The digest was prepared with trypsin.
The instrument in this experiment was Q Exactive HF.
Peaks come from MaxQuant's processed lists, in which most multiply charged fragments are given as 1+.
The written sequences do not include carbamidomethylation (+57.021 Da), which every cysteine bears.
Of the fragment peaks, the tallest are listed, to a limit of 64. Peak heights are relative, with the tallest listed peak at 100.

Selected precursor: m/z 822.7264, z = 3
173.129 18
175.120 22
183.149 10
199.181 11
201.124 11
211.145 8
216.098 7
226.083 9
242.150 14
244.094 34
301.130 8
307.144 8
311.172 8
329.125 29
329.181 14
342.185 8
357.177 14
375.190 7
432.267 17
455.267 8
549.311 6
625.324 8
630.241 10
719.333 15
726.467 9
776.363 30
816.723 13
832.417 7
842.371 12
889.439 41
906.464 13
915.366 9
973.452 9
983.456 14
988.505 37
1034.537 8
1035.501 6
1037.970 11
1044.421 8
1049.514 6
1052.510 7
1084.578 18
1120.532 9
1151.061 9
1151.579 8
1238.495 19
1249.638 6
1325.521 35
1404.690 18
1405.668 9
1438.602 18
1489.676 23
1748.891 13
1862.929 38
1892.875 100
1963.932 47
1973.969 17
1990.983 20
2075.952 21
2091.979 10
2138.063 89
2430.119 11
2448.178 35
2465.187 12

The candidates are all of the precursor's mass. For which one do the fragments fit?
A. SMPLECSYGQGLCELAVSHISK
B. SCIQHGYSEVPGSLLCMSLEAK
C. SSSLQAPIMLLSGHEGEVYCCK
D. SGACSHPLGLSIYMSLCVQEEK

Answer C: SSSLQAPIMLLSGHEGEVYCCK. Ion matches (b and y): 1 for A, 1 for B, 12 for C and 1 for D.

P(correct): 0.99
Peaks accounted for: y2 307.144 | y4 630.241 | y7 915.366 | y8 1044.421 | y10 1238.495 | y11 1325.521 | y12 1438.602 | y13++ 776.363 | y16 1892.875 | y17 1963.932 | y18 2091.979 | b4 375.190 | y17-H2O++ 973.452 | y18-NH3++ 1037.970 | b3-H2O 244.094 | b4-H2O 357.177 | p-H2O+++ 816.723 | int SLQ-H2O 311.172 | int SLQ 329.181 | int PIM 342.185